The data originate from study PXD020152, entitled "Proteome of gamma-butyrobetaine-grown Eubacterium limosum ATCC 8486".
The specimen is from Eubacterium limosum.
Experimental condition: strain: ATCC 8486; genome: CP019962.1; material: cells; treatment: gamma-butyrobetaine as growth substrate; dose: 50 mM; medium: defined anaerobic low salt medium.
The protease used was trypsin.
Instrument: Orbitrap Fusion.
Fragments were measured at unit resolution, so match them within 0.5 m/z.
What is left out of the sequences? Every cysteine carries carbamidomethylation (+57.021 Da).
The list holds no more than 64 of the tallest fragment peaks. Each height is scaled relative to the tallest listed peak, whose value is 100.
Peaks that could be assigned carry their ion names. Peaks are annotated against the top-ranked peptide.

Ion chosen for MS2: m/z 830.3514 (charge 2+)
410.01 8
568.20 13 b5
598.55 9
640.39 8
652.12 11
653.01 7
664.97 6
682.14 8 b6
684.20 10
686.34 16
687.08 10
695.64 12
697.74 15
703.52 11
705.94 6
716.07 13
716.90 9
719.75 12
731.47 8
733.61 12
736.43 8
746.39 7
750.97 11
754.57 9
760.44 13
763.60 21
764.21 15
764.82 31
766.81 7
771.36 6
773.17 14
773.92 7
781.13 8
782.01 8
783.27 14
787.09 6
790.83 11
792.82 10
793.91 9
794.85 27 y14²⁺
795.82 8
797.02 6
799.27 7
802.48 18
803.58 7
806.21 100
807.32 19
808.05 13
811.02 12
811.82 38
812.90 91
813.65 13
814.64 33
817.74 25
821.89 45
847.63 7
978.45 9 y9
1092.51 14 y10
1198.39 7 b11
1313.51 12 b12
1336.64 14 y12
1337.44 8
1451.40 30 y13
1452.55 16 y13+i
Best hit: AHDEN(+0.98)NECGIGDTVK
Est. probability: 95%
Modified residues: deamidation on N5; Elemental formula: C65H102N20O29S; Calculated monoisotopic mass: 1658.6842 Da; Backbone bonds with an ion: 7 of 14; Protein match: Small ribosomal subunit protein uS17 (rpsQ, A0AAC9QT18); Location: 47-61; Species: Eubacterium limosum; Precursor neutral mass: 1658.688 Da; Order taken from the database: E4-N5, E7-G11, T13-K15